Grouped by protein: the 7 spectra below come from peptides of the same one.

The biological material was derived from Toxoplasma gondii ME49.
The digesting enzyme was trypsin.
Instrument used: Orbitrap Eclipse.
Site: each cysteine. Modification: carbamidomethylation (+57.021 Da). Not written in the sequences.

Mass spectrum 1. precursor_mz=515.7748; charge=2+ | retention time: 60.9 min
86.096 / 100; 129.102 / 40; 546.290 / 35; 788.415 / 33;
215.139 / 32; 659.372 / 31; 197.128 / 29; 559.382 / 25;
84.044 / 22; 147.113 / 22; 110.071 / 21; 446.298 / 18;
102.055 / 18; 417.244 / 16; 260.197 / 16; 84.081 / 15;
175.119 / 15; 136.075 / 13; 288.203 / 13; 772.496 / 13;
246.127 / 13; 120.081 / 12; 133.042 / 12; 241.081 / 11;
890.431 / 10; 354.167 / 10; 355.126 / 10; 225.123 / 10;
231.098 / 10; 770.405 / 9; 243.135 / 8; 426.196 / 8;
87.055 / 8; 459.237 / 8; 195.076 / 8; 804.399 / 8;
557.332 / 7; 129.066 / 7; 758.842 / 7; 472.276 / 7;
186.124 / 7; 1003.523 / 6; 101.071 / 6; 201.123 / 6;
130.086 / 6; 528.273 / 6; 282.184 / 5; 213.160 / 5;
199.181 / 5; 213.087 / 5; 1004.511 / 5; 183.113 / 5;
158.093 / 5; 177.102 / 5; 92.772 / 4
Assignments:
175.119  y1 +R
288.203  y2 +L
417.244  y3 +E
546.290  y4 +E
659.372  y5 +L
788.415  y6 +E
243.135  b2 +EL
158.093  y1-17
528.273  y4-18
770.405  y6-18
225.123  b2-18
354.167  b3-18
102.055  a1
215.139  a2
84.044  imm. E-18
86.096  imm. L/I
Match: ELELEELR - 99%

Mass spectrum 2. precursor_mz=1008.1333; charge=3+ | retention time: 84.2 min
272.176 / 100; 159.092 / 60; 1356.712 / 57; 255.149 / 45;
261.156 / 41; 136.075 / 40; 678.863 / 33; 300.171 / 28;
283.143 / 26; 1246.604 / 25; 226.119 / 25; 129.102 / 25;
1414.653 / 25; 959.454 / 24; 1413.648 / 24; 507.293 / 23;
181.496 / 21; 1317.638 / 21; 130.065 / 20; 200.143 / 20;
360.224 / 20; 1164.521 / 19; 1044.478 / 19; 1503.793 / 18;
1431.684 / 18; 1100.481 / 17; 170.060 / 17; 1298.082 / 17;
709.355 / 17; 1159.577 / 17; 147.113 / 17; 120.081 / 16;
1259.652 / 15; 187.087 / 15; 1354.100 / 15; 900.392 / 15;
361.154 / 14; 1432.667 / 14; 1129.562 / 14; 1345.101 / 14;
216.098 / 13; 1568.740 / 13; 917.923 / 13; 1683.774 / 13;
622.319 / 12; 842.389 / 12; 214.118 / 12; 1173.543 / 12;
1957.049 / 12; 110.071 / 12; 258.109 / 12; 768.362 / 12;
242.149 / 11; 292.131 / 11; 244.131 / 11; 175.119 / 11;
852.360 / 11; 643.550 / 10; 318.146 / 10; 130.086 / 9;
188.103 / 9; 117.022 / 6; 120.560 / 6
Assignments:
147.113  y1 +K
261.156  y2 +N
360.224  y3 +V
507.293  y4 +F
622.319  y5 +D
709.355  y6 +S
959.454  y8 +SY
1159.577  y10 +SL
1246.604  y11 +S
1317.638  y12 +A
1431.684  y13 +N
1568.740  y14 +H
1683.774  y15 +D
842.389  y15^2+
1044.478  y19^2+
1298.082  y23^2+
300.171  b2 +WL
129.102  y1-18
130.086  y1-17
244.131  y2-17
1413.648  y13-18
1414.653  y13-17
1100.481  y20-17^2+
1164.521  y21-17^2+
272.176  a2
188.103  internal QS-28
214.118  internal VN
216.098  internal QS
242.149  internal LQ
258.109  internal QE
292.131  internal YQ
110.071  imm. H
120.081  imm. F
136.075  imm. Y
159.092  imm. W
Match: WLQSYQEGTFVDHNASSLSYSDFVNK - 99%

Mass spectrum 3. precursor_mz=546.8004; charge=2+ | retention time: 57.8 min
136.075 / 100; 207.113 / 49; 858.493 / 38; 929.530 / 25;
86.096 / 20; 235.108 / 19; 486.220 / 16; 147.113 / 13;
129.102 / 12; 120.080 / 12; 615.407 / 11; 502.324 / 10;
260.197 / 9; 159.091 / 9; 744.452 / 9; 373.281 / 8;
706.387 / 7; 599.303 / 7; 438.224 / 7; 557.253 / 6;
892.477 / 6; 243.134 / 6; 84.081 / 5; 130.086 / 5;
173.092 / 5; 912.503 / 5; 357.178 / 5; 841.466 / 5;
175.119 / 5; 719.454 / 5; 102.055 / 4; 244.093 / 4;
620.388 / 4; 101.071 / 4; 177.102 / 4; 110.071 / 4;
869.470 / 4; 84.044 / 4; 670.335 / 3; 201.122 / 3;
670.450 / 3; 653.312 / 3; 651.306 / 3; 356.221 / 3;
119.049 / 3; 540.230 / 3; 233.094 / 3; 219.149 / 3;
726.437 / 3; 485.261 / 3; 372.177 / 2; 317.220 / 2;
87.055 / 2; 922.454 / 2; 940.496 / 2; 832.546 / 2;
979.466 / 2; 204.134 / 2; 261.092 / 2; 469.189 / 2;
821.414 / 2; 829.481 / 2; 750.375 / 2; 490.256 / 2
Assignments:
147.113  y1 +K
260.197  y2 +I
373.281  y3 +I
502.324  y4 +E
615.407  y5 +L
744.452  y6 +E
858.493  y7 +N
929.530  y8 +A
235.108  b2 +YA
129.102  y1-18
130.086  y1-17
726.437  y6-18
841.466  y7-17
912.503  y8-17
207.113  a2
243.134  internal EL
244.093  internal NE
356.221  internal LEI
357.178  internal NEL
372.177  internal ELE
485.261  internal ELEI
486.220  internal NELE
84.044  imm. E-18
84.081  imm. K-17
86.096  imm. L/I
87.055  imm. N
102.055  imm. E
136.075  imm. Y
Match: YANELEIIK - 99%

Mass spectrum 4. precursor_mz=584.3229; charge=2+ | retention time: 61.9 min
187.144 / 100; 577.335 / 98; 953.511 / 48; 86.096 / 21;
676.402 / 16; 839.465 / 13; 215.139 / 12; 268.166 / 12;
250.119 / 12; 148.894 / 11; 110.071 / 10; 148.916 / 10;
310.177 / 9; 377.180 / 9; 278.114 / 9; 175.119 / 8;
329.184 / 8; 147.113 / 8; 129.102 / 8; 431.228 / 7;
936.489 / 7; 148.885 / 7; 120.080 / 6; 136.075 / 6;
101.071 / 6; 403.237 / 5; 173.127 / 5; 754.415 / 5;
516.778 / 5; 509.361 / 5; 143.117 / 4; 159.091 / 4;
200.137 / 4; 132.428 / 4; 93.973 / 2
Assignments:
147.113  y1 +K
310.177  y2 +Y
577.335  y5 +PGL
676.402  y6 +V
839.465  y7 +Y
953.511  y8 +N
215.139  b2 +TI
329.184  b3 +N
129.102  y1-18
936.489  y8-17
187.144  a2
250.119  internal NY-28
268.166  internal PGL
278.114  internal NY
377.180  internal NYV
431.228  internal PGLY
86.096  imm. L/I
136.075  imm. Y
Match: TINYVPGLYK - 99%

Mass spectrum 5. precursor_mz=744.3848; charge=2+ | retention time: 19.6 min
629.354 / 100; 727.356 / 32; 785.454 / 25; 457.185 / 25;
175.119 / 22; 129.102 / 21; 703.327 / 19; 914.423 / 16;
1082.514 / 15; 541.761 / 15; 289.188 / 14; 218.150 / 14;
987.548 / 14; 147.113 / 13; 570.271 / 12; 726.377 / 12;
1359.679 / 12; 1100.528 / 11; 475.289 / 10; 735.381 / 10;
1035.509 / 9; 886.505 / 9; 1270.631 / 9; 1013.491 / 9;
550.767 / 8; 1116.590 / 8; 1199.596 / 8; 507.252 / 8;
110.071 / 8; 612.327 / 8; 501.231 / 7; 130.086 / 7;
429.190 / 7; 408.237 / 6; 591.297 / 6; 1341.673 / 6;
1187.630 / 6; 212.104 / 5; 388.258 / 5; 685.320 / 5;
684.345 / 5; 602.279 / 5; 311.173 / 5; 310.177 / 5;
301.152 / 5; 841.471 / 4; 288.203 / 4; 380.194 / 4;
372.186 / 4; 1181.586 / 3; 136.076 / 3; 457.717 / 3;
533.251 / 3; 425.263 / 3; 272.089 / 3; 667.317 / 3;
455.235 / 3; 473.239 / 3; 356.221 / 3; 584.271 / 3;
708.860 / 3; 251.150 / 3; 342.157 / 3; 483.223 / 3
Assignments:
147.113  y1 +K
218.150  y2 +A
289.188  y3 +A
388.258  y4 +V
475.289  y5 +S
785.454  y8 +PNV
886.505  y9 +T
987.548  y10 +T
1116.590  y11 +E
1187.630  y12 +A
1359.679  y14 +GD
301.152  b3 +KGD
372.186  b4 +A
501.231  b5 +E
602.279  b6 +T
703.327  b7 +T
914.423  b9 +PN
457.717  b9^2+
1013.491  b10 +V
507.252  b10^2+
1100.528  b11 +S
550.767  b11^2+
1199.596  b12 +V
1270.631  b13 +A
1341.673  b14 +A
129.102  y1-18
130.086  y1-17
483.223  b5-18
584.271  b6-18
685.320  b7-18
1082.514  b11-18
541.761  b11-18^2+
1181.586  b12-18
591.297  b12-18^2+
473.239  a5
735.381  p-18^2+
212.104  internal PN
311.173  internal PNV
Match: KGDAETTPNVSVAAK - 90%

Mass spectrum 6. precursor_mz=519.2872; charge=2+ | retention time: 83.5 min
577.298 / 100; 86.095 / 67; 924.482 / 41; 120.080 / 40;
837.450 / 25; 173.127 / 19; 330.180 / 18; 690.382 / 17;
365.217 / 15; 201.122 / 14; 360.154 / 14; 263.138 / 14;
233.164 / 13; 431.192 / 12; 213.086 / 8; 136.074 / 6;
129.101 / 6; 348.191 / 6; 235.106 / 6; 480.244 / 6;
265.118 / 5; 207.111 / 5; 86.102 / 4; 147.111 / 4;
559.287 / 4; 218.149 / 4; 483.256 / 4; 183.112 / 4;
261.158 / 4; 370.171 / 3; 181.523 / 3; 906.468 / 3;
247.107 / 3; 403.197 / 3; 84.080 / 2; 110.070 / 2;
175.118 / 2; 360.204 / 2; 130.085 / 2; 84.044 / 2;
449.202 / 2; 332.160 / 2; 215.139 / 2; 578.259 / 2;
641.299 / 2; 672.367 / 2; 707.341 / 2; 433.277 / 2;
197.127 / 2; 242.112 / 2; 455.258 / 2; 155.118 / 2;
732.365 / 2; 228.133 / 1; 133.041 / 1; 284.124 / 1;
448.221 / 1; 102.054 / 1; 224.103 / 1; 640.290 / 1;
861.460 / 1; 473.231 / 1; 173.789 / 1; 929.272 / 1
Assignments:
147.111  y1 +K
218.149  y2 +A
365.217  y3 +F
480.244  y4 +D
577.298  y5 +P
690.382  y6 +I
837.450  y7 +F
924.482  y8 +S
201.122  b2 +IS
348.191  b3 +F
129.101  y1-18
130.085  y1-17
559.287  y5-18
672.367  y6-18
906.468  y8-18
183.112  b2-18
330.180  b3-18
173.127  a2
207.111  internal SF-28
213.086  internal PD
233.164  internal FI-28
235.106  internal SF
261.158  internal FI
360.154  internal PDF
431.192  internal PDFA
84.080  imm. K-17
86.095  imm. L/I
120.080  imm. F
Match: ISFIPDFAK - 99%

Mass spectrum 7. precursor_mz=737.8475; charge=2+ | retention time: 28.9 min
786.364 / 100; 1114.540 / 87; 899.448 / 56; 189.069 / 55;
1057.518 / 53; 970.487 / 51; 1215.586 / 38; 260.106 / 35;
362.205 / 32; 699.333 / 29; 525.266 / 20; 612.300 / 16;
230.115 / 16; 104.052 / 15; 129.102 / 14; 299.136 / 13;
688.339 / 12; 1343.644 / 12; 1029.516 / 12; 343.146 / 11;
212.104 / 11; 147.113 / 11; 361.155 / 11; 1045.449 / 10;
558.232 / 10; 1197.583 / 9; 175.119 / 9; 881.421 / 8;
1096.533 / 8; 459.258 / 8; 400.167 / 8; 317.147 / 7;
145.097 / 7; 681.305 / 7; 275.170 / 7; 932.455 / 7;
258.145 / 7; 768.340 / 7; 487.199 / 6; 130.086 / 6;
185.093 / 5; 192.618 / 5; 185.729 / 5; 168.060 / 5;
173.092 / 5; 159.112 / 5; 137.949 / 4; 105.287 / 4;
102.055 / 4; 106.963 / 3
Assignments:
147.113  y1 +K
275.170  y2 +Q
362.205  y3 +S
525.266  y4 +Y
612.300  y5 +S
699.333  y6 +S
786.364  y7 +S
899.448  y8 +L
970.487  y9 +A
1057.518  y10 +S
1114.540  y11 +G
1215.586  y12 +T
1343.644  y14 +GA
189.069  b2 +MG
260.106  b3 +A
361.155  b4 +T
129.102  y1-18
130.086  y1-17
258.145  y2-17
1096.533  y11-18
1197.583  y12-18
343.146  b4-18
400.167  b5-18
487.199  b6-18
558.232  b7-18
145.097  internal AT-28
173.092  internal AT
212.104  internal GAT-18
230.115  internal GAT
317.147  internal ATGS
104.052  imm. M
Match: MGATGSALSSSYSQK - 99%

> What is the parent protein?
DNA topoisomerase 2 (TGME49_312230, S8ERM4).